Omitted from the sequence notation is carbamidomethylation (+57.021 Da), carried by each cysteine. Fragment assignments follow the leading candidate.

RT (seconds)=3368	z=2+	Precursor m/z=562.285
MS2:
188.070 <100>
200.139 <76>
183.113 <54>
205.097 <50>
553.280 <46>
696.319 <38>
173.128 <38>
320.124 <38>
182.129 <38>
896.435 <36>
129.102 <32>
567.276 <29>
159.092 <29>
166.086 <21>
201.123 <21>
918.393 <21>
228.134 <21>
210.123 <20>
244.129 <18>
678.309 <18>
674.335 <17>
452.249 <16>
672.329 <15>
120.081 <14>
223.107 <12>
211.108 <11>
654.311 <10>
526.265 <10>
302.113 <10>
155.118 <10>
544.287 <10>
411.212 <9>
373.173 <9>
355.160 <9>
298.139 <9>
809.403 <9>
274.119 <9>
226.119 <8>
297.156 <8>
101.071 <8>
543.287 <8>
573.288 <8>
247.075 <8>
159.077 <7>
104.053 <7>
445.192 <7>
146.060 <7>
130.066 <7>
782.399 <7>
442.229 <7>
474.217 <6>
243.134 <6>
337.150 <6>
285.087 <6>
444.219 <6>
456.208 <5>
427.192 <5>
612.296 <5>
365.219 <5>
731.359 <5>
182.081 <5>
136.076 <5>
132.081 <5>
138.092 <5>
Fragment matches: 101.071 = a1 | 120.081 = Imm-F | 166.086 = y1 | 200.139 = a2 | 205.097 = y2-H2O | 210.123 = b2-H2O | 211.108 = b2-NH3 | 223.107 = y2 | 228.134 = b2 | 297.156 = b3-H2O | 298.139 = b3-NH3 | 373.173 = internal-Q[Deamidated]DK | 442.229 = b8-H2O 2+ | 445.192 = internal-SLQ[Deamidated]D | 452.249 = y4 | 474.217 = internal-Q[Deamidated]DKT | 553.280 = parent-H2O 2+ | 567.276 = y5 | 654.311 = b6-H2O | 678.309 = y6-H2O | 696.319 = y6 | 782.399 = b7-H2O | 809.403 = y7 | 896.435 = y8
Candidates: {"QVSLQ[Deamidated]DKTGF": "99%"}
Mods: deamidation on Q5
Theoretical neutral mass: 1122.5557 Da
Matched intensity: 44%
Bonds covered: 7 of 9
Residues whose order the peaks leave open: Q1-V2, K7-T8

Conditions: Source organism: Homo sapiens. Sample conditions: material: prefrontal cortex, sarkosyl-insoluble filament extract; clinical group: FTLD-TDP type C; extract: sarkosyl-insoluble, chymotrypsin digest; fraction: 1. Digestion: chymotrypsin. Mass spectrometer: Q Exactive Plus. Fragmentation method: HCD.